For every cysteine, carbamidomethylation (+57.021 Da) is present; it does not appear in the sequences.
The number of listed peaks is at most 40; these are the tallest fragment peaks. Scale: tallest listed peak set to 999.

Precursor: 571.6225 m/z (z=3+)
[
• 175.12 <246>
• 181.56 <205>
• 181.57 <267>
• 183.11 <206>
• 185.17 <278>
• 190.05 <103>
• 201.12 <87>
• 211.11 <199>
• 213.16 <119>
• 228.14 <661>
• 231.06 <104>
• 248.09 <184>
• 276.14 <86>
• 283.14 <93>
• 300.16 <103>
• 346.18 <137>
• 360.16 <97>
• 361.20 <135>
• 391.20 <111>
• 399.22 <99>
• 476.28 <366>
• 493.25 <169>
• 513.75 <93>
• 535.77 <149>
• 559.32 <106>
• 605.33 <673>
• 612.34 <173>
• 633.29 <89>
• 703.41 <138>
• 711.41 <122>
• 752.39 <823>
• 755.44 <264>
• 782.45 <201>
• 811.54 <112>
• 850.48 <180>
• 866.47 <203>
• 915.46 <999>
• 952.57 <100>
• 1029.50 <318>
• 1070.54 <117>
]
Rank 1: SAASNPSDDIPVAAIER, low, 60%
Marked peaks: 175.12 (y1); 559.32 (y5); 755.44 (y7)
Likely also present: LNYFETISR [z=2] - 228.14 (b2); 391.20 (b3); 476.28 (y4); 605.33 (y5); 752.39 (y6); 915.46 (y7); 1029.50 (y8)

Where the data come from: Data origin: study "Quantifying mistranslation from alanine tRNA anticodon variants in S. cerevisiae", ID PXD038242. Organism of origin: Saccharomyces cerevisiae. Sample details: material: cells; medium: medium lacking leucine and uracil. The peptides result from digestion with trypsin. Note that the data were acquired on Orbitrap Eclipse with HCD fragmentation.